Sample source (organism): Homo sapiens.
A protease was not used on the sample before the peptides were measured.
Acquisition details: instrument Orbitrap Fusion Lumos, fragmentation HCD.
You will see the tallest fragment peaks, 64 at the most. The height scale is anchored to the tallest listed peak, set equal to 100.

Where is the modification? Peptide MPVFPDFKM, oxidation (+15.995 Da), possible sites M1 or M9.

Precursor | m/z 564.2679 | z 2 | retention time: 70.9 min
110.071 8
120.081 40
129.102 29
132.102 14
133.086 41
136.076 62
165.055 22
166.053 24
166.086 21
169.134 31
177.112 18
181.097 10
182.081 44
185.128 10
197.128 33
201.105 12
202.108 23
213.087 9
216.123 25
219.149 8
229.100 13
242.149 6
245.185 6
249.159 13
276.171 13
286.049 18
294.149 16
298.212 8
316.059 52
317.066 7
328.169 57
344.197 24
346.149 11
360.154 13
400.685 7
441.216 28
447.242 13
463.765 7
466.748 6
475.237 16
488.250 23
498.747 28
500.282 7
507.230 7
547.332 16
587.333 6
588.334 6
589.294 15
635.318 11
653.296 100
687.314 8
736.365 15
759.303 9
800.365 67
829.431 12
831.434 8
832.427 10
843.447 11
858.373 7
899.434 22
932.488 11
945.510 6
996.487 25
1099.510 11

site: M9 | peptide: MPVFPDFKM[+15.9949]. Putting the modification on M9 matches b3 at 328.169, y5 at 653.296 and y6 at 800.365; putting it on M1 does not.

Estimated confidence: confident, 99%
Fragment matches: 166.053 y1 | 294.149 y2 | 441.216 y3 | 653.296 y5 | 800.365 y6 | 400.685 y6^2 | 899.434 y7 | 996.487 y8 | 498.747 y8^2 | 229.100 b2 | 328.169 b3 | 475.237 b4 | 687.314 b6 | 589.294 y5-CH4SO | 736.365 y6-CH4SO | 932.488 y8-CH4SO | 466.748 y8-CH4SO^2 | 201.105 a2 | 447.242 a4 | 344.197 int. PVF | 360.154 int. FPD | 488.250 int. PDFK | 120.081 imm(F)